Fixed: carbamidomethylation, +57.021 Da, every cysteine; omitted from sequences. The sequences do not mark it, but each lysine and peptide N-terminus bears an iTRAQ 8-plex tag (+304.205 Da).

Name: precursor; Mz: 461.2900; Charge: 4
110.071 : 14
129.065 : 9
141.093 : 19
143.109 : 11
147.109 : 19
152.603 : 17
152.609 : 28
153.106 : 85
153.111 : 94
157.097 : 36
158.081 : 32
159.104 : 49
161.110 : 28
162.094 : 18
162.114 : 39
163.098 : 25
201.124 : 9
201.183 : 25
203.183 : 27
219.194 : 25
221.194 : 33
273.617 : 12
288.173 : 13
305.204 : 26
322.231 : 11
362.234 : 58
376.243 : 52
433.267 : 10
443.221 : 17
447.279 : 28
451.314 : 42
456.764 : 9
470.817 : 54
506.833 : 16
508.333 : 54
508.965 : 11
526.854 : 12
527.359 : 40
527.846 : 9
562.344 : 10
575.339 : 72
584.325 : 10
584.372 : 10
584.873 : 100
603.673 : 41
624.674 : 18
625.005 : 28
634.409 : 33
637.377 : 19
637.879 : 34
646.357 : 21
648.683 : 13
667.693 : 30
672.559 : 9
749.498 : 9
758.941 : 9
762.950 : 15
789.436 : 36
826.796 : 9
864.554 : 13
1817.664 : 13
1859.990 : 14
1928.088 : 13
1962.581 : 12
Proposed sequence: AAQVDLKGK (0.99)
Modified residues: only the fixed ones
Chemical formula: C61[13C]21H144N21[15N]3O22
Calculated mass: 1841.1503 Da
Error: -10.5 ppm
Cleavages seen: 8 of 8
Observed mass: 1841.131 Da
Order not shown by the fragments: none
Interpreted peaks: y5^2+ (584.873) | b3 (575.339) | y3^2+ (470.817) | y2 (508.333) | b1 (376.243) | y1 (451.314) | y4^2+ (527.359) | b5 (789.436) | y6^2+ (634.409) | b2 (447.279) | cleaved tag (305.204)

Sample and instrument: Sample organism: Phaeodactylum tricornutum. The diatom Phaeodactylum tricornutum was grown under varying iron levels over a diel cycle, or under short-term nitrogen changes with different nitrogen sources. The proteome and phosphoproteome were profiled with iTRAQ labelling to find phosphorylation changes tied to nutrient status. Sample details: material: cells; fraction: fraction 3. What were the spectra measured on? LTQ Orbitrap Velos.